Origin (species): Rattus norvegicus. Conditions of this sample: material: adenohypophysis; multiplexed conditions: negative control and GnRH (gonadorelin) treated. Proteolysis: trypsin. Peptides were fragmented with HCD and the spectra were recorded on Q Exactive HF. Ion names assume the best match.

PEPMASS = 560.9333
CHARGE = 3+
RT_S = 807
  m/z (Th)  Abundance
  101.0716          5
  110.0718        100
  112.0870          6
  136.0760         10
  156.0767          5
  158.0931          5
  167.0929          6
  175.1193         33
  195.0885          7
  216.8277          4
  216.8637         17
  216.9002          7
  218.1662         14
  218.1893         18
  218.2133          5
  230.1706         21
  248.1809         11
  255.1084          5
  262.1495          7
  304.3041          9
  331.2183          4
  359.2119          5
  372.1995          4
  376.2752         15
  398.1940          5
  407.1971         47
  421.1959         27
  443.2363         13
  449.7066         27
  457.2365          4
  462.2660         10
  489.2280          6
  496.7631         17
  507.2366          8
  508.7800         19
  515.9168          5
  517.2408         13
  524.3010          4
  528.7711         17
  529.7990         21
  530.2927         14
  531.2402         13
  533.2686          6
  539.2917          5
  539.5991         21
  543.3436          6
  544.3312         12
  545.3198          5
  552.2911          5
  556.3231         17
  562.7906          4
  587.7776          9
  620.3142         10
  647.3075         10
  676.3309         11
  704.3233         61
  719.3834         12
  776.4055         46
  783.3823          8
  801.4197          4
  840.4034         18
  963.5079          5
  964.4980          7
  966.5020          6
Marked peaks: y_1 175.1193; y_4 507.2366; y_5 620.3142; y_6 783.3823; y_7 840.4034; y_8^2+ 489.2280; b_1 359.2119; b_4 647.3075; b_5 704.3233; b_6^2+ 421.1959; b_7^2+ 449.7066; b_8^2+ 531.2402; b_9^2+ 587.7776; y_1-NH3 158.0931; y_3-CH4SO 372.1995; y_4-CH4SO 443.2363; y_5-CH4SO 556.3231; y_6-CH4SO 719.3834; y_7-CH4SO 776.4055; y_8-CH4SO^2+ 457.2365; a_1 331.2183; a_5 676.3309; precursor-CH4SO^3+ 539.5991; internal GH-CO 167.0929; internal GH 195.0885; immonium H 110.0718; immonium R-NH3 112.0870; immonium Y 136.0760; tag ion 230.1706
Peptide: [+229.1629]-EAC[+57.0215]GGHGYLAM[+15.9949]NR [0.99]
Chemical formula: C66[13C]4H110N21[15N]O22S2; Matched intensity: 59%; Cleavages seen: 8 of 12; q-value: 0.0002; Protein: Acyl-coenzyme A oxidase (Acox3, A0A8I6AGJ0); Protein positions: 424-436; Organism: Rattus norvegicus